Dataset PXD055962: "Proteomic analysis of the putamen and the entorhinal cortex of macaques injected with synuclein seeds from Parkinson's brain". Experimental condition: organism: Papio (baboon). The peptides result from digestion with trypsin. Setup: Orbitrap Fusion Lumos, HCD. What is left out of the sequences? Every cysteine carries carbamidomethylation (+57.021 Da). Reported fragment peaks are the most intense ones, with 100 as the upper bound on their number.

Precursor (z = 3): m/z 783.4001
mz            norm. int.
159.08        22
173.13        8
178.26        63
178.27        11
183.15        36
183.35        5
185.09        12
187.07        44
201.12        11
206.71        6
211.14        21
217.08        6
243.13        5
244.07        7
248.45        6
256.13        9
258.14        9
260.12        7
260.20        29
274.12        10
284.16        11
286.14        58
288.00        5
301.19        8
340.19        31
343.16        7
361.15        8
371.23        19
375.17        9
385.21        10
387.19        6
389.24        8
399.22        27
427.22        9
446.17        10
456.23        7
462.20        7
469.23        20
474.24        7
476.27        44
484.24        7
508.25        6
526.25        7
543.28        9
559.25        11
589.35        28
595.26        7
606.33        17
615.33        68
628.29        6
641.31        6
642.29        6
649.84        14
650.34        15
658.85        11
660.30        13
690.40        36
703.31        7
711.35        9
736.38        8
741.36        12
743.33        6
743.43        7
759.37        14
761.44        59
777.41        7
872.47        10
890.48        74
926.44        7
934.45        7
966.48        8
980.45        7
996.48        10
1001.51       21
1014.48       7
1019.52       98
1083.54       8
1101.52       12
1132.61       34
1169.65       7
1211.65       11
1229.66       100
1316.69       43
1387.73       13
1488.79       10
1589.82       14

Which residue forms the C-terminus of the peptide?
Lysine, symbol K.

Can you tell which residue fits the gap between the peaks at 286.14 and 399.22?
A gap of 113.08 fits leucine or isoleucine (L/I), residue mass 113.08.

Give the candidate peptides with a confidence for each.
GEVLCTVTTASPLEEATLSELK
Conf.: 99%

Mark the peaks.
| m/z | ion |
|---|---|
| 159.08 | a2 |
| 173.13 | int(TV-CO) |
| 183.15 | int(PL-CO) |
| 185.09 | int(SP) |
| 187.07 | b2 |
| 201.12 | int(TV) |
| 211.14 | int(PL) |
| 217.08 | int(SE) |
| 243.13 | int(LE) |
| 256.13 | int(ASP) |
| 258.14 | a3 |
| 260.12 | int(TAS) |
| 260.20 | y2 |
| 274.12 | int(LC) |
| 286.14 | b3 |
| 340.19 | int(PLE) |
| 361.15 | int(CTV) |
| 371.23 | y3-H2O |
| 375.17 | int(LCT) |
| 389.24 | y3 |
| 399.22 | b4 |
| 427.22 | int(SPLE) |
| 462.20 | int(CTVT) |
| 469.23 | int(PLEE) |
| 474.24 | int(VLCT) |
| 476.27 | y4 |
| 559.25 | b5 |
| 589.35 | y5 |
| 606.33 | y11-H2O 2+ |
| 615.33 | y11 2+ |
| 641.31 | int(PLEEAT) |
| 642.29 | b6-H2O |
| 649.84 | y12-H2O 2+ |
| 650.34 | y12-H2O 2+ isotope |
| 658.85 | y12 2+ |
| 660.30 | b6 |
| 690.40 | y6 |
| 736.38 | y14-NH3 2+ |
| 741.36 | b7-H2O |
| 743.43 | y7-H2O |
| 759.37 | b7 |
| 761.44 | y7 |
| 872.47 | y8-H2O |
| 890.48 | y8 |
| 966.48 | y18-H2O 2+ |
| 1001.51 | y9-H2O |
| 1014.48 | b10-H2O |
| 1019.52 | y9 |
| 1101.52 | b11-H2O |
| 1132.61 | y10 |
| 1211.65 | y11-H2O |
| 1229.66 | y11 |
| 1316.69 | y12 |
| 1387.73 | y13 |
| 1488.79 | y14 |
| 1589.82 | y15 |

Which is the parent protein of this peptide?
ATP synthase peripheral stalk subunit OSCP, mitochondrial (A0A096NJ86, Papio anubis), residues 137 to 158; it is shared, with other genes numbering 1.

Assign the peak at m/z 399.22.
At m/z 399.22 the ion is b4, which denotes the first 4 residues (GEVL), charge 1+.

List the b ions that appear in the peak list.
b2, b3, b4, b5, b6 and b7.

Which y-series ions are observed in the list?
y2, y3, y4, y5, y6, y7, y8, y9, y10, y11, y12, y13, y14 and y15.